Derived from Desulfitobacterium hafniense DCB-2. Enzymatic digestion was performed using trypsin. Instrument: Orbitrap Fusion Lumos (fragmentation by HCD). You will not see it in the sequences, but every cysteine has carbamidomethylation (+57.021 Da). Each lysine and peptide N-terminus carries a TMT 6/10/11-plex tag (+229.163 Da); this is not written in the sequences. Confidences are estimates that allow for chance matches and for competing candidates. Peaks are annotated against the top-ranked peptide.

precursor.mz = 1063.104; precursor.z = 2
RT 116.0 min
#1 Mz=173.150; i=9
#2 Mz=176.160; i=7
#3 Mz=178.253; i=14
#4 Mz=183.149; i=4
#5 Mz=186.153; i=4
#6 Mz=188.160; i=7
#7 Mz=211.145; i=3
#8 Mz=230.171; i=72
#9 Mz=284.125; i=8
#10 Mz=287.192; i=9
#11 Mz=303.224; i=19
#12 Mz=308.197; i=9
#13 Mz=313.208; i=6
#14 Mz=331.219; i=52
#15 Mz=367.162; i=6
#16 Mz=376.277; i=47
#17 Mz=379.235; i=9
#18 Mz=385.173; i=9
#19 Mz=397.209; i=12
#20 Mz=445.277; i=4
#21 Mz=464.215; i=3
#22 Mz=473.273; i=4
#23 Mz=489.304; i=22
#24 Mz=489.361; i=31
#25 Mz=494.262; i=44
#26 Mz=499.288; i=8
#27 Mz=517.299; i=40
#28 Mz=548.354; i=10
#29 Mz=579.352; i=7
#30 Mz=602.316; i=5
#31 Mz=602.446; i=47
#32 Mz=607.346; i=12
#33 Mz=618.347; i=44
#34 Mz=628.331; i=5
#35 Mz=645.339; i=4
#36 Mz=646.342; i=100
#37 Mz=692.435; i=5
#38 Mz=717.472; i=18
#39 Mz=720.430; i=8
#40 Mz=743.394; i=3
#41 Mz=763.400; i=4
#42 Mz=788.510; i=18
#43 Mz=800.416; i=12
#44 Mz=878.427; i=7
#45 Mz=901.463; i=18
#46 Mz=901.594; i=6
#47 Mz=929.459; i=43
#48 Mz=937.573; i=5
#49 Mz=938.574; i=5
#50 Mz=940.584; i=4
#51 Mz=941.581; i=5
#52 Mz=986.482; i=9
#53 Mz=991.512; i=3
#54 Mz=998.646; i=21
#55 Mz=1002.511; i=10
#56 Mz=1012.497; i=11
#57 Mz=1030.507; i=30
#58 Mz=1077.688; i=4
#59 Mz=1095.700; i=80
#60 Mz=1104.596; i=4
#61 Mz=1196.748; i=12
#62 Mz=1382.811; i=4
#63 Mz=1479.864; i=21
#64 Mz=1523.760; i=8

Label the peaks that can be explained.
y1 +K = 376.277; y2 +L = 489.361; y3 +I = 602.446; y4 +D = 717.472; y5 +A = 788.510; y6 +L = 901.594; y7 +P = 998.646; y8 +P = 1095.700; y8²⁺ = 548.354; y9 +T = 1196.748; y11 +GE = 1382.811; y12 +P = 1479.864; b1 +T = 331.219; b2 +W = 517.299; b3 +E = 646.342; b4 +P = 743.394; b5 +G = 800.416; b6 +E = 929.459; b7 +T = 1030.507; b12 = 1523.760; y8-H2O = 1077.688; b2-H2O = 499.288; b3-H2O = 628.331; b7-H2O = 1012.497; a1 = 303.224; a2 = 489.304; a3 = 618.347; a6 = 901.463; a7 = 1002.511; int. PL-CO = 183.149; int. PL = 211.145; int. EPG = 284.125; int. PPL = 308.197; int. PPLA = 379.235; int. PGET = 385.173; int. PLAD = 397.209; int. PPLAD = 494.262; int. PPLADI = 607.346; whole tag = 230.171

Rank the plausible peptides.
TWEPGETPPLADILK (99%)

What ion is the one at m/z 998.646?
The peak at m/z 998.646 comes from y7, that is, the last 7 residues (PLADILK), charge 1+.

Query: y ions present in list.
y1, y2, y3, y4, y5, y6, y7, y8, y9, y11 and y12.

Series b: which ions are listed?
b1, b2, b3, b4, b5, b6, b7 and b12.